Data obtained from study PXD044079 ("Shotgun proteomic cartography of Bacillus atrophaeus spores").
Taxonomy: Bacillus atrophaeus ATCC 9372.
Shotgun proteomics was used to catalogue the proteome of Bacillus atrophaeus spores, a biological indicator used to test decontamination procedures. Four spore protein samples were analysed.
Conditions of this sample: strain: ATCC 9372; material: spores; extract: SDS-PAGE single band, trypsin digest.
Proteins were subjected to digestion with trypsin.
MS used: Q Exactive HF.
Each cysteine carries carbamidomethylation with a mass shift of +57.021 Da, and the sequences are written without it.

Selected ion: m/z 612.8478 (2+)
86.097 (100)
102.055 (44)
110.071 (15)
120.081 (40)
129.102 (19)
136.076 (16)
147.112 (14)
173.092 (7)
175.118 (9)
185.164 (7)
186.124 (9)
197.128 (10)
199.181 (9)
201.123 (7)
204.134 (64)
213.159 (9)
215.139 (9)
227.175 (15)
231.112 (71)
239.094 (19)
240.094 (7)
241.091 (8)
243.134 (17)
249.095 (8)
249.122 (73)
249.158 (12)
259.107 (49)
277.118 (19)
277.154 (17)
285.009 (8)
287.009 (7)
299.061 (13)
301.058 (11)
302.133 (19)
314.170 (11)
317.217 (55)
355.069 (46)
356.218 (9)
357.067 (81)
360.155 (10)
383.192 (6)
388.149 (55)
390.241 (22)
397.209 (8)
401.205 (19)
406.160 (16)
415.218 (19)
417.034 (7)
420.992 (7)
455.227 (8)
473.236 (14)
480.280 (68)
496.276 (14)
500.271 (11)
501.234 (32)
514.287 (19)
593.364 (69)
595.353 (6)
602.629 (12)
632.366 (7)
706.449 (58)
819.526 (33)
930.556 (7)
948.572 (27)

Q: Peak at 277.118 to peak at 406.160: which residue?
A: The distance between the peaks is 129.042, which fits the residue mass of glutamate (E), 129.043.

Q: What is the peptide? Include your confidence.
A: EFELLLYLGK
P(correct): 0.99

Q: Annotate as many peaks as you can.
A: 86.097 [immonium L/I]; 249.122 [a2]; 593.364 [y5]; 480.280 [y4]; 204.134 [y2]; 706.449 [y6]; 317.217 [y3]; 388.149 [b3-H2O]; 259.107 [b2-H2O]; 102.055 [a1]; 120.081 [immonium F]; 819.526 [y7]; 501.234 [b4-H2O]; 948.572 [y8]; 390.241 [int LLY]; 129.102 [y1-H2O]; 277.118 [b2]; 277.154 [int LY]; 243.134 [int EL]; 406.160 [b3]; 136.076 [immonium Y]; 227.175 [int LL]; 147.112 [y1]; 249.158 [int LY-CO]; 356.218 [int ELL]; 199.181 [int LL-CO]; 215.139 [int EL-CO]; 186.124 [y2-H2O]; 930.556 [y8-H2O]

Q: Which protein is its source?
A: Two-component response regulator (BATR1942_12340, A0ABM5LZW8), residues 166 to 175.

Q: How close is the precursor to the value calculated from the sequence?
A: The calculated value is m/z 612.8474, and the resulting error is +0.7 ppm.